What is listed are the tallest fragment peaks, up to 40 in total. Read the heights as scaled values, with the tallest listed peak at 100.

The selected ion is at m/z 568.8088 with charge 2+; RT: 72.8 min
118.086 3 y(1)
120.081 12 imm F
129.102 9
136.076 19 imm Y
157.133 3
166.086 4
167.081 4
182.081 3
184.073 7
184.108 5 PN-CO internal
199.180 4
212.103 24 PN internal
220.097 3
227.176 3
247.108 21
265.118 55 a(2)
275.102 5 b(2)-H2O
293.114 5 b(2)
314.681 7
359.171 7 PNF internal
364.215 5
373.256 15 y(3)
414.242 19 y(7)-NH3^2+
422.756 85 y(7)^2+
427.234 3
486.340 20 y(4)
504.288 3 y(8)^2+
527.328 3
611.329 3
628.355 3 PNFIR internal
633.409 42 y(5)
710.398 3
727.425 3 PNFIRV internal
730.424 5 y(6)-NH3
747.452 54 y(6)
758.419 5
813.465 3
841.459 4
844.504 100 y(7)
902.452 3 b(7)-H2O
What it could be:
1. EYPNFIRVV (0.99)
Elemental formula: C54H81N13O14
Calculated mass: 1135.6026 Da
Mass error: +0.4 ppm
Cleavages seen: 7 of 8
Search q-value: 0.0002
Protein match: Tyrosine aminotransferase (TAT, P17735)
Protein positions: 411-419
Observed mass: 1135.603 Da

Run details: Taxonomy: Homo sapiens. Sample conditions: extract: HLA-I bound peptides (immunoprecipitation). Undigested sample; no protease applied. Note that the data were acquired on Orbitrap Fusion Lumos with HCD fragmentation.